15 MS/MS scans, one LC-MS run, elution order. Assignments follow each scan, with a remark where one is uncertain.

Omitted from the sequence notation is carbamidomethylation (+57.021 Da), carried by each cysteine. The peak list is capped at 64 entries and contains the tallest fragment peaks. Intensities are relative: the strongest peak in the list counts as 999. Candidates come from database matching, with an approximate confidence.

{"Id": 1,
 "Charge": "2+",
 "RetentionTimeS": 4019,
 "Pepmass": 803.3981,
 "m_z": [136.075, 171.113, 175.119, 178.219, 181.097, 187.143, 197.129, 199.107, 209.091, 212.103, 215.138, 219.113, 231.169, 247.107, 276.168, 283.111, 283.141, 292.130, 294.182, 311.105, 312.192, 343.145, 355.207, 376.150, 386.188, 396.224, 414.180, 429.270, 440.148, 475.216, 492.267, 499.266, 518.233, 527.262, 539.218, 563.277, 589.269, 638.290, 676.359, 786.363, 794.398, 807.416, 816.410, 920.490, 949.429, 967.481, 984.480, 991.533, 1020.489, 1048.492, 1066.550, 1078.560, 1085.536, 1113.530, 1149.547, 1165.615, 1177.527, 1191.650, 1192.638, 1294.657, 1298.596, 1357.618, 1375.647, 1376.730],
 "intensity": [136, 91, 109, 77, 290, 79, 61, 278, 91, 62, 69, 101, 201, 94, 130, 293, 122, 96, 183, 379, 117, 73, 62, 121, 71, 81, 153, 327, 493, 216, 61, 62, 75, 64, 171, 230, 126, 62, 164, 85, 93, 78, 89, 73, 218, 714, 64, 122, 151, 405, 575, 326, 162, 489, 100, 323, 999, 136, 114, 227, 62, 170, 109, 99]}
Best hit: VM[Oxidation]DRPGNYVEPTIV
P(correct): 0.95
Next best: VMDRP[Oxidation]GNYVEPTIV (0.05)
Positional isomers that this scan does not fully resolve.
Modified residues: oxidation on M2
Elemental formula: C70H112N18O23S
Observed mass: 1604.782 Da
Explained peaks under the best match:
- 136.08: imm(Y)
- 219.11: a2
- 231.17: y2
- 247.11: b2
- 294.18: int(PTI-H2O)
- 312.19: int(PTI)
- 429.27: y4
- 475.22: b8(2+)
- 518.23: b4
- 589.27: b10(2+)
- 786.36: b7
- 794.40: prec-H2O(2+)
- 949.43: b8
- 1020.49: a9
- 1048.49: b9
- 1113.53: b10-CH4SO
- 1177.53: b10
- 1357.62: b12-H2O
- 1375.65: b12

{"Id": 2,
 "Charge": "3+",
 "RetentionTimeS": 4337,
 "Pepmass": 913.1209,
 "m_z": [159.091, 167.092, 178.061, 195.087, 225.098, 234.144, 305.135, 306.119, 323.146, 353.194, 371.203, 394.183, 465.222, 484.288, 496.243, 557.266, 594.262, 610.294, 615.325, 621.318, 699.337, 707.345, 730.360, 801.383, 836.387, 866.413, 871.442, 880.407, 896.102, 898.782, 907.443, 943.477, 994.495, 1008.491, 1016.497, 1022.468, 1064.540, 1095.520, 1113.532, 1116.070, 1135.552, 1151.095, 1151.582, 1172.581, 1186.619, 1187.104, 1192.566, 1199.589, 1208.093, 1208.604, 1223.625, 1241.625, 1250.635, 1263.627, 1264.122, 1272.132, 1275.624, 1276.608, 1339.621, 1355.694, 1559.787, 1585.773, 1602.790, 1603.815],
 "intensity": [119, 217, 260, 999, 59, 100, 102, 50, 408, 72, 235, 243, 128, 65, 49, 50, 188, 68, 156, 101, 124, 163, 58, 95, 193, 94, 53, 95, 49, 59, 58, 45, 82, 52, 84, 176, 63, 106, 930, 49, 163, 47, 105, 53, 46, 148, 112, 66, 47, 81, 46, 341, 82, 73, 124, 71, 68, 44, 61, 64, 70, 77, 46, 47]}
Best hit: GHQAAEIEWLGFR[Deamidated]KPSQADMLHSK
P(correct): 0.90
Next best: n/a
Modified residues: citrullination on R13
Elemental formula: C121H185N35O36S
Observed mass: 2736.341 Da
Explained peaks:
- 159.09: imm(W)
- 167.09: a2
- 195.09: b2
- 225.10: int(HS)
- 234.14: y2
- 305.14: b3-H2O
- 306.12: b3-NH3
- 323.15: b3
- 353.19: y3-H2O
- 371.20: y3
- 394.18: b4
- 465.22: b5
- 484.29: y4
- 557.27: y10(2+)
- 594.26: b6
- 615.33: y5
- 621.32: y11(2+)
- 707.35: b7
- 730.36: y6
- 801.38: y7
- 836.39: b8
- 907.44: prec-NH3(3+)
- 1016.50: y9
- 1022.47: b9
- 1095.52: y10-H2O
- 1113.53: y10
- 1135.55: b10
- 1172.58: y20(2+)
- 1192.57: b11
- 1199.59: y21-NH3(2+)
- 1208.09: y21(2+)
- 1208.60: y21(2+) iso1
- 1223.63: y11-H2O
- 1241.63: y11
- 1263.63: y22-NH3(2+)
- 1264.12: y22-NH3(2+) iso1
- 1272.13: y22(2+)
- 1339.62: b12
- 1585.77: y14-NH3
- 1602.79: y14

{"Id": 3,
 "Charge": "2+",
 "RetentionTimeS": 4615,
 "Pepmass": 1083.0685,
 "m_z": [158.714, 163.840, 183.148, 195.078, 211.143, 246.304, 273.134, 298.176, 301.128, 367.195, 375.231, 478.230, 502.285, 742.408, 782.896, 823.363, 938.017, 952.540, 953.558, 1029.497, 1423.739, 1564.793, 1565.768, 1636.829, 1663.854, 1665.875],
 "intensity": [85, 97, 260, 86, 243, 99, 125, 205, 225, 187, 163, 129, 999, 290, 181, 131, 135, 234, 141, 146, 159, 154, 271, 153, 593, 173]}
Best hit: KSPSDVKPLPSPDTDVPLSSV
P(correct): 0.90
Next best: n/a
Modified residues: none
Elemental formula: C95H157N23O34
Observed mass: 2164.122 Da
Explained peaks:
- 183.15: int(PL-CO)
- 211.14: int(PL)
- 298.18: int(LPS)
- 502.29: y5
- 742.41: b7
- 782.90: b15(2+)
- 952.54: b9
- 1029.50: y10
- 1423.74: y14
- 1564.79: b15
- 1663.85: b16

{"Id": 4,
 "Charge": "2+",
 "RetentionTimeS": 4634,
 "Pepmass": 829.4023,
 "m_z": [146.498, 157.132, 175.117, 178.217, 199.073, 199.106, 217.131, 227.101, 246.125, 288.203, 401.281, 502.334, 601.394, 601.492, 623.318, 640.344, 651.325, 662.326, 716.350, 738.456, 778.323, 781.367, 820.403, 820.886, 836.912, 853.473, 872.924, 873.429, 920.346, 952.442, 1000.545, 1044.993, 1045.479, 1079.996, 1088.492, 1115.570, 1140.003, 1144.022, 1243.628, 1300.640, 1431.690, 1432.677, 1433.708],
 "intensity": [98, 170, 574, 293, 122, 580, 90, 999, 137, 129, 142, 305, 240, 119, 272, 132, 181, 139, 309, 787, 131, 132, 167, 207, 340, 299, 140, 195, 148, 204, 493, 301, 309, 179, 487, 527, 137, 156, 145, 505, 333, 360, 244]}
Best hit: PEMGQDFDHVTLLR
P(correct): 0.99
Next best: n/a
Modified residues: none
Elemental formula: C72H112N20O23S
Observed mass: 1656.790 Da
Explained peaks:
- 175.12: y1
- 199.11: a2
- 227.10: b2
- 288.20: y2
- 401.28: y3
- 502.33: y4
- 601.39: y5
- 716.35: y12(2+)
- 738.46: y6
- 820.40: prec-H2O(2+)
- 820.89: prec-NH3(2+)
- 853.47: y7
- 920.35: b8
- 1000.55: y8
- 1115.57: y9
- 1243.63: y10
- 1300.64: y11
- 1431.69: y12

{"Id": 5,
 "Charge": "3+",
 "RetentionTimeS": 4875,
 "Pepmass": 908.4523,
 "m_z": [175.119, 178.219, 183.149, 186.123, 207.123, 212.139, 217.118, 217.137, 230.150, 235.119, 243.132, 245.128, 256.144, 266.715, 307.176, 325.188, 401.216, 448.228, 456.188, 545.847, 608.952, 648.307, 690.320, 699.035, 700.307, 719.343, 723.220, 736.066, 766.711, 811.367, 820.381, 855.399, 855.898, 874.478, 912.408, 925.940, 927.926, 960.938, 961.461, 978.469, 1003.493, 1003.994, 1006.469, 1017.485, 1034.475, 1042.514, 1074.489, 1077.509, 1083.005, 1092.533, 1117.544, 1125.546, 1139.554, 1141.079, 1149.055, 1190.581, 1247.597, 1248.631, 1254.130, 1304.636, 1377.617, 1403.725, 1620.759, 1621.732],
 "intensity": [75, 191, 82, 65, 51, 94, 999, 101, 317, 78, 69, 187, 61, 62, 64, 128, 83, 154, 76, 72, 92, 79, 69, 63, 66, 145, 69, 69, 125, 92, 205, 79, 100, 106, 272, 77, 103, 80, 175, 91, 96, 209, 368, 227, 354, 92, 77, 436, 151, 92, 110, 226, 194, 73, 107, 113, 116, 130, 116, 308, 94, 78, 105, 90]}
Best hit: TKPFPWGDGNHTLFHNPHVNPLPT
P(correct): 0.80
Next best: n/a
Observed mass: 2722.335 Da
Explained peaks:
- 212.14: b2-H2O
- 217.12: y2
- 230.15: b2
- 325.19: int(NPL)
- 448.23: int(NPHV)
- 456.19: int(PWGD)
- 700.31: int(PFPWGD)
- 874.48: y8
- 1125.55: y20(2+)
- 1149.06: b20(2+)
- 1190.58: y21-NH3(2+)
- 1247.60: y22(2+)
- 1254.13: b22(2+)

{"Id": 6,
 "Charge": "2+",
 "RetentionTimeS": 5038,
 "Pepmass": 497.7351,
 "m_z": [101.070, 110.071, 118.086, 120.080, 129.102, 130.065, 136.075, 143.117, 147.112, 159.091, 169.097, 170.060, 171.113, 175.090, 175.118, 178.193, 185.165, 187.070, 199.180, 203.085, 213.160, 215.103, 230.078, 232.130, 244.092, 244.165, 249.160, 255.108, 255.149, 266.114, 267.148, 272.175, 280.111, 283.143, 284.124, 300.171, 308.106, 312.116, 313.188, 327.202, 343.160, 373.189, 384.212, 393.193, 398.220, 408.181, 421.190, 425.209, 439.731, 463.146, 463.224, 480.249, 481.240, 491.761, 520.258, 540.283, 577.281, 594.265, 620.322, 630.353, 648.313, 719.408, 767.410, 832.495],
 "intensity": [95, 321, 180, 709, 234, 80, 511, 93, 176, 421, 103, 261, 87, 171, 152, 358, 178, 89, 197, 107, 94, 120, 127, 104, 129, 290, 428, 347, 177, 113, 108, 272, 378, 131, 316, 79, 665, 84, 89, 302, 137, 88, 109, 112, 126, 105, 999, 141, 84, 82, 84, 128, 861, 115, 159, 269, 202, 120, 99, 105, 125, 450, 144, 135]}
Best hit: CFIVGADNV
P(correct): 0.99
Next best: n/a
Modified residues: only the fixed ones
Elemental formula: C43H67N11O14S
Observed mass: 993.456 Da
Explained peaks:
- 118.09: y1
- 120.08: imm(F)
- 215.10: y2-NH3
- 232.13: y2
- 244.09: int(GAD)
- 280.11: a2
- 308.11: b2
- 343.16: int(VGAD)
- 393.19: a3
- 421.19: b3
- 520.26: b4
- 577.28: b5
- 620.32: a6
- 648.31: b6

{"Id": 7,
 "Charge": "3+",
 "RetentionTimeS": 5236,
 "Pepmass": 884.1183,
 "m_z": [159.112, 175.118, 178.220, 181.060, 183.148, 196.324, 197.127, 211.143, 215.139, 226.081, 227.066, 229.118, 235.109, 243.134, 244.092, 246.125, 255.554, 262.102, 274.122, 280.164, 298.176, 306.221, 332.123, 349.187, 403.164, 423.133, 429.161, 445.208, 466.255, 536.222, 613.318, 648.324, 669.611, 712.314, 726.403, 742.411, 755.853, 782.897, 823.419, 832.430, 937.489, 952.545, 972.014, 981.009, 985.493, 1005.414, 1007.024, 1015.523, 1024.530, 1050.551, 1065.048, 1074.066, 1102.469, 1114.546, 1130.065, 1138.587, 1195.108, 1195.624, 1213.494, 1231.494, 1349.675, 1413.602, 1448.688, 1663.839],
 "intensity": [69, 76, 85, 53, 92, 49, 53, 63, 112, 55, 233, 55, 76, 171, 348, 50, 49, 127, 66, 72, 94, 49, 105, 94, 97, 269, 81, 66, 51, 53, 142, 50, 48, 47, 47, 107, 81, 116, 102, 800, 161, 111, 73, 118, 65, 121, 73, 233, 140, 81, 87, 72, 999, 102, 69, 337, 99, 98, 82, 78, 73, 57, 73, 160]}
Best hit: KSPSDVKPLPSPDTDVPLSSVEIEN
P(correct): 0.90
Next best: n/a
Modified residues: none
Elemental formula: C115H188N28O43
Observed mass: 2649.333 Da
Explained peaks:
- 183.15: int(PL-CO)
- 197.13: int(VP)
- 211.14: int(PL)
- 215.14: int(EI-CO)
- 229.12: int(VE)
- 243.13: int(EI)
- 244.09: y2-H2O
- 262.10: y2
- 280.16: int(LPS-H2O)
- 298.18: int(LPS)
- 429.16: int(PDTD)
- 613.32: int(PLSSVE)
- 742.41: b7
- 782.90: b15(2+)
- 823.42: b16-H2O(2+)
- 832.43: b16(2+)
- 937.49: b18(2+)
- 952.55: b9
- 972.01: b19-H2O(2+)
- 981.01: b19(2+)
- 1015.52: b20-H2O(2+)
- 1024.53: b20(2+)
- 1065.05: b21-H2O(2+)
- 1074.07: b21(2+)
- 1130.07: b22-NH3(2+)
- 1138.59: b22(2+)
- 1195.11: b23(2+)
- 1663.84: b16

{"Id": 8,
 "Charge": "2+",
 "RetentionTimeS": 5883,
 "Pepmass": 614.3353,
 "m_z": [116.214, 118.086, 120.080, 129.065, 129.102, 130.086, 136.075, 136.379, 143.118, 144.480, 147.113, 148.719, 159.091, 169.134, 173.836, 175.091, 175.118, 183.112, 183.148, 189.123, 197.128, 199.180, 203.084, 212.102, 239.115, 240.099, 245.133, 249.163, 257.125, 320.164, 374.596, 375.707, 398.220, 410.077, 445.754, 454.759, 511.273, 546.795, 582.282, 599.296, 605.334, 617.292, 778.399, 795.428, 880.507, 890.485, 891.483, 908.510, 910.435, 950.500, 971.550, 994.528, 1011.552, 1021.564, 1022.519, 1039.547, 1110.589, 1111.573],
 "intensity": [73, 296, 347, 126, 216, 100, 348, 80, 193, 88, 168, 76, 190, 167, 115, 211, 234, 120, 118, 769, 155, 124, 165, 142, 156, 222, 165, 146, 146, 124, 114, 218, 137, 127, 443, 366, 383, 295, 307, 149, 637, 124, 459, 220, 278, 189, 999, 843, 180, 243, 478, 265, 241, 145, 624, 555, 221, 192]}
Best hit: QQWRPVLMAV
P(correct): 0.99
Next best: n/a
Modified residues: none
Elemental formula: C56H90N16O13S
Observed mass: 1226.656 Da
Explained peaks:
- 118.09: y1
- 159.09: imm(W)
- 169.13: int(PV-CO)
- 175.09: int(MA-CO)
- 189.12: y2
- 197.13: int(PV)
- 203.08: int(MA)
- 239.12: b2-H2O
- 240.10: b2-NH3
- 245.13: int(LM)
- 257.13: b2
- 320.16: y3
- 398.22: b6(2+)
- 445.75: b7-H2O(2+)
- 454.76: b7(2+)
- 511.27: b8-H2O(2+)
- 546.80: b9-H2O(2+)
- 582.28: b4-NH3
- 599.30: b4
- 605.33: prec-H2O(2+)
- 778.40: b6-NH3
- 795.43: b6
- 890.49: b7-H2O
- 891.48: b7-NH3
- 908.51: b7
- 971.55: y8
- 1011.55: a8
- 1022.52: b8-NH3
- 1039.55: b8
- 1110.59: b9

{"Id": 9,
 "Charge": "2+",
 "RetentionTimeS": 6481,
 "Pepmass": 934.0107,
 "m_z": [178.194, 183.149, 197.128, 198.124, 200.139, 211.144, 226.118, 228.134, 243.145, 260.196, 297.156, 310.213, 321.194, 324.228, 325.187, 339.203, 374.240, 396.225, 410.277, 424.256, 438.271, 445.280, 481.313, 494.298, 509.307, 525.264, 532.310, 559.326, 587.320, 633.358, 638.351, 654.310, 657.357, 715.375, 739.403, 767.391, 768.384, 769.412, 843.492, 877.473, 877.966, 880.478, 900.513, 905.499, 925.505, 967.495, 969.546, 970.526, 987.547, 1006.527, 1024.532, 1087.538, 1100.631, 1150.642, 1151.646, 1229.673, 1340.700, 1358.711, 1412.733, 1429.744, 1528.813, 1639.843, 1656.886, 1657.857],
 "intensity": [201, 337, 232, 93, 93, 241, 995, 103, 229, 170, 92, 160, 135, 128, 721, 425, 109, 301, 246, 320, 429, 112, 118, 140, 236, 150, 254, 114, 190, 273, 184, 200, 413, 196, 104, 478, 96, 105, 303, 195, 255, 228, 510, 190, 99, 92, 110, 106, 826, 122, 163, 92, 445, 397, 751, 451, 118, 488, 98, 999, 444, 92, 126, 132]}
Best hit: LPQVAEEISGPLTSANKI
P(correct): 0.99
Next best: n/a
Modified residues: none
Elemental formula: C82H139N21O28
Observed mass: 1866.007 Da
Explained peaks:
- 183.15: a2
- 198.12: int(PQ-CO)
- 200.14: int(QV-CO)
- 211.14: b2
- 226.12: int(PQ)
- 228.13: int(QV)
- 243.15: int(NK)
- 260.20: y2
- 321.19: b3-H2O
- 325.19: int(PQV)
- 339.20: b3
- 374.24: y3
- 396.23: int(PQVA)
- 410.28: a4
- 438.27: b4
- 445.28: y4
- 481.31: a5
- 509.31: b5
- 525.26: int(PQVAE)
- 532.31: y5
- 633.36: y6
- 638.35: b6
- 654.31: int(PQVAEE)
- 715.38: y14(2+)
- 739.40: a7
- 767.39: b7
- 843.49: y8
- 877.47: y17(2+)
- 880.48: b8
- 900.51: y9
- 925.51: prec-NH3(2+)
- 969.55: y10-H2O
- 970.53: y10-NH3
- 987.55: y10
- 1006.53: b10-H2O
- 1024.53: b10
- 1100.63: y11
- 1229.67: y12
- 1340.70: y13-H2O
- 1358.71: y13
- 1412.73: y14-NH3
- 1429.74: y14
- 1528.81: y15
- 1639.84: y16-NH3
- 1656.89: y16

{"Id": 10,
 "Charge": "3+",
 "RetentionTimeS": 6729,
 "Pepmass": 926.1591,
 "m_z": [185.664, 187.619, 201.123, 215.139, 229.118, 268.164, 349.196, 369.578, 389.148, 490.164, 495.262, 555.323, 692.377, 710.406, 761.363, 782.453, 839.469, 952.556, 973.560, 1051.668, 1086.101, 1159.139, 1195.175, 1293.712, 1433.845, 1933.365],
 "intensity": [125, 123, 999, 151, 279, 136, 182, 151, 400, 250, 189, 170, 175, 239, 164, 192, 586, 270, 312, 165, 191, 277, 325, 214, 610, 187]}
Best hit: DICAEELGNNVKPAVTLLGNIHAVTK
P(correct): 0.90
Next best: n/a
Modified residues: only the fixed ones
Elemental formula: C120H202N34O39S
Observed mass: 2775.455 Da
Explained peaks:
- 201.12: a2
- 215.14: int(TL)
- 229.12: b2
- 268.16: int(PAV)
- 389.15: b3
- 555.32: y5
- 782.45: y7
- 839.47: y8
- 952.56: y9
- 973.56: y19(2+)
- 1086.10: y21-NH3(2+)
- 1159.14: y22(2+)
- 1433.85: y14

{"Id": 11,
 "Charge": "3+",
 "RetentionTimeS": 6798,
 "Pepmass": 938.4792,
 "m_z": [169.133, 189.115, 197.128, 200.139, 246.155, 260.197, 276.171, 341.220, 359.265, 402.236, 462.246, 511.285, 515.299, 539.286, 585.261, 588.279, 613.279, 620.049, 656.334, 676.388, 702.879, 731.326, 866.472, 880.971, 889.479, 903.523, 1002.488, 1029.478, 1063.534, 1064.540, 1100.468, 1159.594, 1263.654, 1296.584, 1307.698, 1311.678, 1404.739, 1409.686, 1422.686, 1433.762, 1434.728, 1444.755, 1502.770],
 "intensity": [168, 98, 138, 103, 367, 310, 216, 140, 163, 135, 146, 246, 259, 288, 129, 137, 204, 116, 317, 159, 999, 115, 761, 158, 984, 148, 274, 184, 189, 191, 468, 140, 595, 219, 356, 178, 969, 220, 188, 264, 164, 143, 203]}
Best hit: AALHS[Phospho]PVSEGAPVIPPSSGLPLPTPDAR
P(correct): 0.75
Next best: AALHSPVS[Phospho]EGAPVIPPSSGLPLPTPDAR (0.15)
Positional isomers that this scan does not fully resolve.
Observed mass: 2812.416 Da
Explained peaks under the best match:
- 169.13: int(PV-CO)
- 197.13: int(PV)
- 246.16: y2
- 462.25: b5-H3PO4
- 656.33: y6
- 702.88: y14(2+)
- 866.47: y8
- 1002.49: b11-H3PO4
- 1100.47: b11
- 1296.58: b13
- 1307.70: y13
- 1404.74: y14
- 1409.69: b14

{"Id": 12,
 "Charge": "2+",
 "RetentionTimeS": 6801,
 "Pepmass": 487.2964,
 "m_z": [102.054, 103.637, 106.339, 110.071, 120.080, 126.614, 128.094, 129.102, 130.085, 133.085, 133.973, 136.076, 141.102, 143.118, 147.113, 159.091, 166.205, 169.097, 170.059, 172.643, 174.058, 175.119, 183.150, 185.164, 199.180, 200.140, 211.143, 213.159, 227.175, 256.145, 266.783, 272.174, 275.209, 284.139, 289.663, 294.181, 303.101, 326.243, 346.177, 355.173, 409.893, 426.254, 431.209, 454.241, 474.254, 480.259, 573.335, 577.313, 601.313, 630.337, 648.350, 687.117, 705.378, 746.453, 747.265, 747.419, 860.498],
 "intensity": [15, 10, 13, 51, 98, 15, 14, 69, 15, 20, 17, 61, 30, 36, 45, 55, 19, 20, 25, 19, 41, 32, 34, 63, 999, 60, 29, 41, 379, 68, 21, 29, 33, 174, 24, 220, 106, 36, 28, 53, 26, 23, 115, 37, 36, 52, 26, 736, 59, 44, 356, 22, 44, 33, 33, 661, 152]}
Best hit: LLVAPWFK
P(correct): 0.99
Next best: n/a
Modified residues: none
Elemental formula: C51H76N10O9
Observed mass: 972.578 Da
Explained peaks:
- 120.08: imm(F)
- 129.10: y1-H2O
- 130.09: y1-NH3
- 141.10: int(AP-CO)
- 147.11: y1
- 159.09: imm(W)
- 169.10: int(AP)
- 185.16: int(LV-CO)
- 199.18: a2
- 213.16: int(LV)
- 227.18: b2
- 256.15: int(PW-CO)
- 284.14: int(PW)
- 294.18: y2
- 326.24: b3
- 355.17: int(APW)
- 431.21: int(PWF)
- 454.24: int(VAPW)
- 480.26: y3
- 577.31: y4
- 648.35: y5
- 747.42: y6
- 860.50: y7

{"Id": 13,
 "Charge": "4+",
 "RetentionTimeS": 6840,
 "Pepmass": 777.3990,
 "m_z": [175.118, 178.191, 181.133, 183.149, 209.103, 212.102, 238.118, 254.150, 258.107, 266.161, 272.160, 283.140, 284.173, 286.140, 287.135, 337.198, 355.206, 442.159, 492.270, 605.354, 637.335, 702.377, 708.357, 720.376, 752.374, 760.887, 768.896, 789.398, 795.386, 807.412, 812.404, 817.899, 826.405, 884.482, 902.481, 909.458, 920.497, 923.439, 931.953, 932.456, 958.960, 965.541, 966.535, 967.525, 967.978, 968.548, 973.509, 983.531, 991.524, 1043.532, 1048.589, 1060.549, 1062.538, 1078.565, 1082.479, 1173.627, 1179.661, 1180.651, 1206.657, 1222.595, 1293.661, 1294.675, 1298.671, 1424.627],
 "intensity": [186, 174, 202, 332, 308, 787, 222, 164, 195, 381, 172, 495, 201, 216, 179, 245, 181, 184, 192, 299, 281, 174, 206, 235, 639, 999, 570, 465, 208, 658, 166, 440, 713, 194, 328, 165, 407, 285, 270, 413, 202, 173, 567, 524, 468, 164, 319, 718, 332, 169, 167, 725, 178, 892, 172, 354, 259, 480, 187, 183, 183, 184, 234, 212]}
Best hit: none found
Observed mass: 3105.567 Da

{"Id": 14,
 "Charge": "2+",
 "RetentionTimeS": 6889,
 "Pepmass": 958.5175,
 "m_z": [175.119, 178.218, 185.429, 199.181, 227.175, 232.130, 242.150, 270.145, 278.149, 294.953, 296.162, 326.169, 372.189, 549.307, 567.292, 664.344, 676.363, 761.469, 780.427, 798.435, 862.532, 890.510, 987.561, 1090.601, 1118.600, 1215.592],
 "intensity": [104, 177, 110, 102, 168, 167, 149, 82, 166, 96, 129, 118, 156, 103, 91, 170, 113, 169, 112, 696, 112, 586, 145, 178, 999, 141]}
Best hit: LLIQVGHEPMPPTLGTNV
P(correct): 0.90
Next best: n/a
Modified residues: none
Elemental formula: C86H142N22O25S
Observed mass: 1915.020 Da
Explained peaks:
- 199.18: a2
- 227.18: b2
- 232.13: y2
- 242.15: int(IQ)
- 278.15: int(PPT-H2O)
- 296.16: int(PPT)
- 372.19: y4-H2O
- 761.47: b7
- 780.43: y8-H2O
- 798.44: y8
- 890.51: b8
- 987.56: b9
- 1090.60: a10
- 1118.60: b10

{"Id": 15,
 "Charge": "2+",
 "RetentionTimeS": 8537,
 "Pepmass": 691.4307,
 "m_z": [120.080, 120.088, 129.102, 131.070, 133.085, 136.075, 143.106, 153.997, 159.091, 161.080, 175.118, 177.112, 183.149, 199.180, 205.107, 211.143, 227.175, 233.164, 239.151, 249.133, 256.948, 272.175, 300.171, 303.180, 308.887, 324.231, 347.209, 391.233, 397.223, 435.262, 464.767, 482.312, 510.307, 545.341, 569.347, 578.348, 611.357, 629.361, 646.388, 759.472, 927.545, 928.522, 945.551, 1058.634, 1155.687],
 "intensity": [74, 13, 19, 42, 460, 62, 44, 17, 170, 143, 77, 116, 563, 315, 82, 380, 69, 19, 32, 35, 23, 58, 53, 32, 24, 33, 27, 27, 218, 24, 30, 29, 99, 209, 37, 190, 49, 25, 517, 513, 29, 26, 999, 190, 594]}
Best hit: IIPLKKTPTSQR
P(correct): 0.35
Next best: LLPLLT[Dehydrated]GLFAVSR (0.05); LLPLLTGLFAVS[Dehydrated]R (0.05)
Observed mass: 1380.847 Da
Explained peaks under the best match:
- 175.12: y1
- 199.18: a2
- 227.18: b2
- 303.18: y2
- 324.23: b3
- 464.77: y8-NH3(2+)
- 569.35: y10-H2O(2+)
- 578.35: y10(2+)
- 927.55: y8-H2O
- 928.52: y8-NH3
- 945.55: y8
- 1058.63: y9
- 1155.69: y10

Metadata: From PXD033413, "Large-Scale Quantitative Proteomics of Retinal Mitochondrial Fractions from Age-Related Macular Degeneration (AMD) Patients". The sample is from Homo sapiens. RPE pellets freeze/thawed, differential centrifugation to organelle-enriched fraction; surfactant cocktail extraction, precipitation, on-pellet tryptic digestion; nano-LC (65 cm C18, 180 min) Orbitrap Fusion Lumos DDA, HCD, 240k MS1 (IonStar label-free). Sample conditions: material: retinal pigment epithelium, organelle-enriched fraction; clinical group: early AMD (Minnesota Grading System stage 2). The protease used was trypsin. Run on Orbitrap Fusion Lumos.